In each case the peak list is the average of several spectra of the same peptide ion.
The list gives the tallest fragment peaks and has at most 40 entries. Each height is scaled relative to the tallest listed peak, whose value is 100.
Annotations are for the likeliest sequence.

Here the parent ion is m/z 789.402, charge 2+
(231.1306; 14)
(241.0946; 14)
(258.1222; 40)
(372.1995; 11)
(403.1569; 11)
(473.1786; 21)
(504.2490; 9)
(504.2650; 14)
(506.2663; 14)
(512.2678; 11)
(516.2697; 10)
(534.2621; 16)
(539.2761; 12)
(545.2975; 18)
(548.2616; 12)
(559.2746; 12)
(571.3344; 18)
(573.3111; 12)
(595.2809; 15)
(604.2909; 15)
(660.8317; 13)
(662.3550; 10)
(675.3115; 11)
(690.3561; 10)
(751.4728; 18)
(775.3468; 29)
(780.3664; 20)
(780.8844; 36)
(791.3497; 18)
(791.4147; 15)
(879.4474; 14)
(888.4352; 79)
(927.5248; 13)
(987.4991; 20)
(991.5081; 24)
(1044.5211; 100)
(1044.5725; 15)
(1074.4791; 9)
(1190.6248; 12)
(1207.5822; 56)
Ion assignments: 545.2975 y4, 775.3468 y6 +DD, 888.4352 y7 +L, 987.4991 y8 +V, 1044.5211 y9 +G, 1207.5822 y10 +Y, 604.2909 y10++, 660.8317 y11++ +I, 258.1222 b2 +WA, 534.2621 b4 +IY, 690.3561 b6 +GV, 595.2809 y10-H2O++, 506.2663 a4, 662.3550 a6, 780.8844 p-NH3++
Potential peptides:
1. WAIYGVLDDQELR - confident
Calculated monoisotopic mass: 1576.7886 Da
Bond coverage: 7 of 12
Residues whose order the peaks leave open: W1-A2, Q10-R13

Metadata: Origin (species): Zea mays. Fragmentation technique: CID.